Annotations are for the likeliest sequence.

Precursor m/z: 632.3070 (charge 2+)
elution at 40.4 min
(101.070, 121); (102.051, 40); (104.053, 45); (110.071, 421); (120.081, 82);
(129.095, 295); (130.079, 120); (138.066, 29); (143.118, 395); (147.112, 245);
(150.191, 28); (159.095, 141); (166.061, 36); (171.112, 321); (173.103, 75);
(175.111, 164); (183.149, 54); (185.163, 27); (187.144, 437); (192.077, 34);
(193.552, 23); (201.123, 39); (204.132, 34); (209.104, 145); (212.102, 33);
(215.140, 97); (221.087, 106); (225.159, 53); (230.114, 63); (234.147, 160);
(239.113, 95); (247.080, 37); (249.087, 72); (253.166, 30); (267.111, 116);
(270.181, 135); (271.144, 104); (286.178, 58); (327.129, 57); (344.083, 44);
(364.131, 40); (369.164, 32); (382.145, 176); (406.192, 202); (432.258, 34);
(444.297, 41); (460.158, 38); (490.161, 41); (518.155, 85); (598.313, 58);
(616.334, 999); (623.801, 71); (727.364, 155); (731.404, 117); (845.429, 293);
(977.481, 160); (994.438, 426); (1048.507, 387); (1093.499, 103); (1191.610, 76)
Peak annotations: imm. Q at 101.070 | a2 at 143.118 | y1 at 147.112 | b2 at 171.112 | internal-TQ-H2O at 212.102 | internal-TQ at 230.114 | y2 at 234.147 | b3 at 270.181 | y4 at 406.192 | y6-H2O at 598.313 | y6 at 616.334 | precursor-NH3++ at 623.801 | y7-NH3 at 727.364 | y8 at 845.429 | y9 at 994.438 | y10 at 1093.499
Top hit: GLVC[Methylthio]TQPIGDSK, probability 99%
Mods: methylthio (MMTS) blocking on C4; Molecular formula: C52H90N14O18S2; Precursor mass error: -0.4 ppm; Explained intensity: 46%; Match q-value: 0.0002; Observed mass: 1262.599 Da; Residues whose order the peaks leave open: G1-L2, T5-Q6, P7-I8, G9-D10

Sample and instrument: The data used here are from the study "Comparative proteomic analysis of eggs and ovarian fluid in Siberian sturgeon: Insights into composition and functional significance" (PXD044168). Sample organism: Acipenser baerii. Digestion protease: trypsin. The measurements were made on Orbitrap Exploris 480.